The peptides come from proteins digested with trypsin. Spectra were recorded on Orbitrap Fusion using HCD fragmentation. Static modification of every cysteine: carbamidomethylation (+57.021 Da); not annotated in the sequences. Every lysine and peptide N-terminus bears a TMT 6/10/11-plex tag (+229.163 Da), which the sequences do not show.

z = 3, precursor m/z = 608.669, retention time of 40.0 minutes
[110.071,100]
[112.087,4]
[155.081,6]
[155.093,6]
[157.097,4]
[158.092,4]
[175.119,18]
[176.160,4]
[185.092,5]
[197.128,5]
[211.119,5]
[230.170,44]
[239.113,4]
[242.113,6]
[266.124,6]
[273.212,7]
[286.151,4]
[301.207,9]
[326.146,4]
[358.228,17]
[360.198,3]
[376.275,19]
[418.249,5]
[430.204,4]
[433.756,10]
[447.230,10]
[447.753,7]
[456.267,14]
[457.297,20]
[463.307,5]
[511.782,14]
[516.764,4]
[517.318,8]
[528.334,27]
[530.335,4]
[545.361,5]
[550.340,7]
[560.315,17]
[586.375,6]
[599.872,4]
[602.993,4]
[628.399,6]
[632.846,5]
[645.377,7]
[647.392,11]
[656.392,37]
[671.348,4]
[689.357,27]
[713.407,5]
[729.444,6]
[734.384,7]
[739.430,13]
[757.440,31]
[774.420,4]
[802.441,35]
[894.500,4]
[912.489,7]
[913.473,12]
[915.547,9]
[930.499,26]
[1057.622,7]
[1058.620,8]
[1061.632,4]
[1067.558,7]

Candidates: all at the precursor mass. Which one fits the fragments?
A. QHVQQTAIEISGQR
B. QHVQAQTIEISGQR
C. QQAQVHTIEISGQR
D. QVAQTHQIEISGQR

Selected: D, QVAQTHQIEISGQR. b and y ions with a match: 9 for A, 9 for B, 9 for C and 17 for D.

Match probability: 0.99
Ions assigned:
110.071 → immonium H
230.170 → whole tag
656.392 → b4
802.441 → y7
757.440 → b5
528.334 → b3
689.357 → y6
930.499 → y8
457.297 → b2
175.119 → y1
358.228 → b1
560.315 → y5
511.782 → b7++
739.430 → b5-H2O
913.473 → y8-NH3
447.230 → y4
1067.558 → y9
912.489 → y8-H2O
447.753 → b6++
729.444 → a5
266.124 → int(HQ)
628.399 → a4
211.119 → int(TH-CO)
632.846 → b9++
430.204 → y4-NH3
671.348 → y6-H2O
239.113 → int(TH)
158.092 → y1-NH3
286.151 → y2-NH3
894.500 → b6
602.993 → prec-NH3+++
112.087 → immonium R-NH3
360.198 → y3